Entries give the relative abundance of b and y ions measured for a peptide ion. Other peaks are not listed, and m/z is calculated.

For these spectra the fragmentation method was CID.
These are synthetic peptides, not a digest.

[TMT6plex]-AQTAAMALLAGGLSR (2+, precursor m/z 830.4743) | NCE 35
301.207	36	b1
393.745	20	y8++
429.266	48	b2
432.257	8	y4
489.278	20	y5
530.314	40	b3
560.315	32	y6
601.351	60	b4
672.388	96	b5
673.399	60	y7
786.483	44	y8
803.428	64	b6
857.520	56	y9
874.465	100	b7
987.549	84	b8
988.561	92	y10
1059.598	84	y11
1100.634	44	b9
1130.635	76	y12
1171.671	28	b10
1228.692	8	b11
1231.683	68	y13
1285.714	8	b12
1359.741	52	y14
1398.798	4	b13
1485.830	12	b14

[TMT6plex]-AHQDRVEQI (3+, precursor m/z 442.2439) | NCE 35
132.102	2	y1
219.637	3	b2++
283.666	4	b3++
301.207	3	b1
341.180	3	b4++
389.203	17	y3
419.230	4	b5++
438.266	2	b2
468.764	2	b6++
533.286	26	b7++
597.315	100	b8++
759.400	2	y6

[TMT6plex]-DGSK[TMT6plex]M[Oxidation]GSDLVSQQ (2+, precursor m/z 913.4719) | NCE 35
345.197	33	b1
362.167	4	y3
461.235	3	y4
489.251	3	b3
569.302	3	b7++
574.320	10	y5
626.816	87	b8++
669.350	3	y10++
683.358	45	b9++
732.892	100	b10++
741.377	3	y12++
776.378	27	y7
833.400	4	y8
840.437	91	b12++
846.509	7	b4
980.435	1	y9
993.544	4	b5
1050.565	1	b6
1137.597	3	b7
1252.624	19	b8
1337.693	1	y10
1365.708	4	b9
1464.777	13	b10
1481.747	18	y12
1551.809	1	b11